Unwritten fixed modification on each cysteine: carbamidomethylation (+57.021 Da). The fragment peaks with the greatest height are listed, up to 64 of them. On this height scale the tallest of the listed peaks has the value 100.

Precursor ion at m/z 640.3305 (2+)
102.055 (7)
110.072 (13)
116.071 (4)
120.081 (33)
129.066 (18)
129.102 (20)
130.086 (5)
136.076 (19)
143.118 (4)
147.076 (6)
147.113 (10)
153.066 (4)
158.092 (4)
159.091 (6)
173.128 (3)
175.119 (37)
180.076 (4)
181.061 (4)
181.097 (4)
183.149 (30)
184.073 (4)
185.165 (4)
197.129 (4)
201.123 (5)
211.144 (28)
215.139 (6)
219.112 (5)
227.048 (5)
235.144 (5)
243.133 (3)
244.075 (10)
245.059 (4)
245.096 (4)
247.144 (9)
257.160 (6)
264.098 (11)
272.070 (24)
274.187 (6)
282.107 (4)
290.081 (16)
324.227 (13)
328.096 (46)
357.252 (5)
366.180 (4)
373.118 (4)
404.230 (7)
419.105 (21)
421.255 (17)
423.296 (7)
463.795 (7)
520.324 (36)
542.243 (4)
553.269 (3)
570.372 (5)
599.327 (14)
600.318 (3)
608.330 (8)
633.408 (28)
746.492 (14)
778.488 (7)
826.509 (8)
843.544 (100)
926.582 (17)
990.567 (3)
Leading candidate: ECM[Oxidation]PLIVFVR - near certain, 99%
Modified residues: oxidation on M3 | Elemental formula: C57H94N14O15S2 | Calculated monoisotopic mass: 1278.6465 Da | Mass error: -0.0 ppm | Explained intensity: 61% | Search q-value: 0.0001 | From protein: 40S ribosomal protein S4 (NCU02181, Q7SE03) | Precursor neutral mass: 1278.646 Da | Order taken from the database: E1-C2
Fragment matches: 102.055 a1, 120.081 imm F, 158.092 y1-NH3, 175.119 y1, 183.149 int PL-CO, 211.144 int PL, 245.096 int M[Oxidation]P, 247.144 int VF, 257.160 y2-NH3, 272.070 b2-H2O, 274.187 y2, 290.081 b2, 324.227 int PLI, 373.118 b3-CH4SO, 404.230 y3-NH3, 419.105 b3-H2O, 421.255 y3, 423.296 int PLIV, 520.324 y4, 608.330 parent-CH4SO++, 633.408 y5, 746.492 y6, 843.544 y7, 926.582 y8-CH4SO

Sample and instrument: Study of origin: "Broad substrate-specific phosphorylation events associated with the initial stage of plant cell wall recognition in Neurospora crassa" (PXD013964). Sample origin: Neurospora crassa. Sample details: strain: FGSC 2489; genotype: wild type; medium: Vogel's salts, pre-grown on 2% sucrose; treatment: glucomannodextrins; dose: 2 mM; time: 2 minute. For digestion, trypsin was used. The instrument used was Q Exactive.